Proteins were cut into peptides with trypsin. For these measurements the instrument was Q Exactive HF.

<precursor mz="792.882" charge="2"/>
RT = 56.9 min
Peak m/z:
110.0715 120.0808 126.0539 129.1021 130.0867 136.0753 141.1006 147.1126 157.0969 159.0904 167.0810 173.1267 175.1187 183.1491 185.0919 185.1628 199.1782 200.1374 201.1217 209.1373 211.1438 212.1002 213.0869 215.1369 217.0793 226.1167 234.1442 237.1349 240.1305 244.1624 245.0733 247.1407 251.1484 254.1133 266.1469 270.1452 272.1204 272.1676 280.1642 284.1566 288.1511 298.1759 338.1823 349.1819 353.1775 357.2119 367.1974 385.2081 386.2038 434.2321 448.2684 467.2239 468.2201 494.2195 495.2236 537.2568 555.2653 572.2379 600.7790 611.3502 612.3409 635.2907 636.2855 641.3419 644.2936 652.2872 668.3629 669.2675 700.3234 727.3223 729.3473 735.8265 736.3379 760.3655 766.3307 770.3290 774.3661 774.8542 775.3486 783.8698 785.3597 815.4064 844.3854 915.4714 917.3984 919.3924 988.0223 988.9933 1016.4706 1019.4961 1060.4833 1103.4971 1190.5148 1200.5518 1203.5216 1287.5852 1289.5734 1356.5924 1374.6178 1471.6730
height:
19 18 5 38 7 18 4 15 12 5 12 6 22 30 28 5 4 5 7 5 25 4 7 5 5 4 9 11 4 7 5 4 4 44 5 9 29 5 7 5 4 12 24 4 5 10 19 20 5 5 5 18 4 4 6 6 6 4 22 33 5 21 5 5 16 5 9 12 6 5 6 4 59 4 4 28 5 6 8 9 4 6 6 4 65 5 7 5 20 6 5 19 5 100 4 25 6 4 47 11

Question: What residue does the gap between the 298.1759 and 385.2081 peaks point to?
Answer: The residue matching the gap of 87.0322 is serine (S), residue mass 87.0320.

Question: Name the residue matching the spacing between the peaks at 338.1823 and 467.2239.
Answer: Measured gap 129.0416 versus residue mass 129.0426: a match to glutamate (E).

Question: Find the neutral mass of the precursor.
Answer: Computed: 1583.749 Da. Method: (m/z − 1.00728) × 2.

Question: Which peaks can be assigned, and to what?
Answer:
y10	1200.5518
y7	917.3984
y13++	736.3379
y12	1374.6178
a2	183.1491
internal-PS	185.0919
y6	770.3290
y11	1287.5852
b2	211.1438
y2	338.1823
y10++	600.7790
y1	175.1187
y11-H2O++	635.2907
b4	385.2081
y8	1016.4706
b4-H2O	367.1974
y9	1103.4971
imm(F)	120.0808
y3	467.2239
imm(Y)	136.0753
y11++	644.2936
b3	298.1759
internal-PS-H2O	167.0810
internal-PS-CO	157.0969
y13	1471.6730
a4	357.2119
parent-H2O++	783.8698
b7	668.3629
b3-H2O	280.1642

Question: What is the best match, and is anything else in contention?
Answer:
1) IPSSPSVFTSDEYR (confidence 99%)

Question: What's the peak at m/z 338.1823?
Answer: Ion: y2. m/z: 338.1823. Corresponds to the last 2 residues (YR), charge 1+.

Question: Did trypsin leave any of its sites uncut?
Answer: Missed cleavages: none.